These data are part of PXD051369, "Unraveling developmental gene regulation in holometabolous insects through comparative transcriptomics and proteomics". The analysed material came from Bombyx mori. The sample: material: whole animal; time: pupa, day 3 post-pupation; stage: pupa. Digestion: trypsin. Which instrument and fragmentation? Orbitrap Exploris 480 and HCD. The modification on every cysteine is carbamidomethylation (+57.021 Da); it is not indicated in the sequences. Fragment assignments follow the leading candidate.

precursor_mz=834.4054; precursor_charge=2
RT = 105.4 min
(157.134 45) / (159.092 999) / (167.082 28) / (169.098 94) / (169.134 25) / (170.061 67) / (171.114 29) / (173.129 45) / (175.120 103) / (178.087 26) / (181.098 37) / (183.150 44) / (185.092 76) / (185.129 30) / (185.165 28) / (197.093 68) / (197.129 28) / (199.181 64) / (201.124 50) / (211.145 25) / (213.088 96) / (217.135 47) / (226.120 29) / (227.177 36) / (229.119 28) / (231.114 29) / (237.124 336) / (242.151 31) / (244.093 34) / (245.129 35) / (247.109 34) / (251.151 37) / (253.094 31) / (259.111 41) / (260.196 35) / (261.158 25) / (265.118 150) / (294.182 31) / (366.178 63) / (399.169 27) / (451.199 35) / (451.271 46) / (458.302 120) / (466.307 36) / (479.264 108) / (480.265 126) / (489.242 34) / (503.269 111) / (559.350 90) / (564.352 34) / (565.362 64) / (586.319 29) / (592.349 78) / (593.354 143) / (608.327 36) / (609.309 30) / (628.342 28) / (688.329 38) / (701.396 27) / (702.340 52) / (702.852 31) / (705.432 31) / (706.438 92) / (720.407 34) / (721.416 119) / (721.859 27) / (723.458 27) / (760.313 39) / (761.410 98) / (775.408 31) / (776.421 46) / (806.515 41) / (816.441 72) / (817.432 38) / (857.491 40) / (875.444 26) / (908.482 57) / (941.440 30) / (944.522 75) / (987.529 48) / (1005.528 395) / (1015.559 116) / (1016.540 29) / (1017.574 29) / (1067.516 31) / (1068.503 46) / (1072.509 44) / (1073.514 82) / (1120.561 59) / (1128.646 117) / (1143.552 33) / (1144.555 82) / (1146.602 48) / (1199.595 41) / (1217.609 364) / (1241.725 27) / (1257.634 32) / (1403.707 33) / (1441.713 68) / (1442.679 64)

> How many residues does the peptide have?
Peptide length = 14 residues.

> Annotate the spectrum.
y2 +LK 260.196, y4 +PT 458.302, y5 +T 559.350, y7 +SD 761.410, y8 +F 908.482, y9 +P 1005.528, y9²⁺ 503.269, y10 +D 1120.561, y11 +P 1217.609, y11²⁺ 609.309, y12 +W 1403.707, y12²⁺ 702.340, b2 +TY 265.118, b3 +W 451.199, y9-H2O 987.529, y11-H2O 1199.595, b2-H2O 247.109, a2 237.124, int. PD-CO 185.092, int. PD 213.088, int. PF-CO 217.135, int. PF 245.129, int. WPD 399.169, imm. W 159.092

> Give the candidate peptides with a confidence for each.
TYWPDPFSDTPTLK
Probability: 0.99

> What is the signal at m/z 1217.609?
The peak at m/z 1217.609 is y11: the last 11 residues (PDPFSDTPTLK), charge 1+.